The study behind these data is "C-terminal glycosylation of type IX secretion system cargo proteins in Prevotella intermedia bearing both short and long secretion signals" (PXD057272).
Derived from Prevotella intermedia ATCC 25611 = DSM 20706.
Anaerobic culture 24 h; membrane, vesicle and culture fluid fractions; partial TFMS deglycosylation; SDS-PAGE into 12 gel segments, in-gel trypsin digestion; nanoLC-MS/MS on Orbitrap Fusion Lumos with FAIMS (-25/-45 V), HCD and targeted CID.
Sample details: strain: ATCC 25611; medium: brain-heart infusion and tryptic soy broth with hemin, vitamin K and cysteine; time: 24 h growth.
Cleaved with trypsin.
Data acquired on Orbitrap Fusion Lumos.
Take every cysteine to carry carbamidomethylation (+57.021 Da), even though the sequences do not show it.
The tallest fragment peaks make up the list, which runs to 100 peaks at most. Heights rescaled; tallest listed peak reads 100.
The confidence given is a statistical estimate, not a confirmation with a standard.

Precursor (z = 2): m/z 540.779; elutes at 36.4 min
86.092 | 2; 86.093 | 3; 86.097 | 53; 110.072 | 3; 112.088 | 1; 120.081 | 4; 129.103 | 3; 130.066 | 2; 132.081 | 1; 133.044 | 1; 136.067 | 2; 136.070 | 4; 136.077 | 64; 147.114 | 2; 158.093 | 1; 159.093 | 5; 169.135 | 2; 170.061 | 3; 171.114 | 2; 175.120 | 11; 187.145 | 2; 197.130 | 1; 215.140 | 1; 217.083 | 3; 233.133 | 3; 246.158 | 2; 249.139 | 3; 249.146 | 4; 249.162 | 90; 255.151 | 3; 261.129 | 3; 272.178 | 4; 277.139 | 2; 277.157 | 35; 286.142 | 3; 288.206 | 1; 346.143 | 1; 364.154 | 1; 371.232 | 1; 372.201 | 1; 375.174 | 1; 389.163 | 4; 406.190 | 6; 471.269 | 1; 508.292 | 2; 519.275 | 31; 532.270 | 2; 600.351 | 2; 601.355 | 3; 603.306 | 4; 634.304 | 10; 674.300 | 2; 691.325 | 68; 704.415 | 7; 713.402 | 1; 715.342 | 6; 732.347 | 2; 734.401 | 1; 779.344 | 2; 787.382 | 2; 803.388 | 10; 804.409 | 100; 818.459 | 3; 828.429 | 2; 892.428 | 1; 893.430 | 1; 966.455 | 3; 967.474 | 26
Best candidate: IYLGDICAR (99%)
Molecular formula: C47H77N13O14S; Matched intensity: 80%; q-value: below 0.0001; Protein match: ATPase (PIOMA14_I_1437, A0A0S3UKA3); Position in protein: 218-226; Taxon: Prevotella intermedia; Order not fixed by the main ion series: none
Peaks accounted for:
y1 +R 175.120
y2 +A 246.158
y3 +C 406.190
y4 +I 519.275
y5 +D 634.304
y6 +G 691.325
y7 +L 804.409
y8 +Y 967.474
b2 +IY 277.157
y1-17 158.093
y3-17 389.163
y6-17 674.300
y7-17 787.382
a2 249.162
precursor-17^2 532.270
int(LG) 171.114
int(LGD) 286.142
imm L/I 86.097
imm R-17 112.088
imm C(cam) 133.044
imm Y 136.077
Likely interfering peptide: M[Oxidation]LNPVGYLR/2 at m/z 539.79, with b2 261.129, y2 288.206, b3 375.174, y4 508.292, y6 704.415, y7 818.459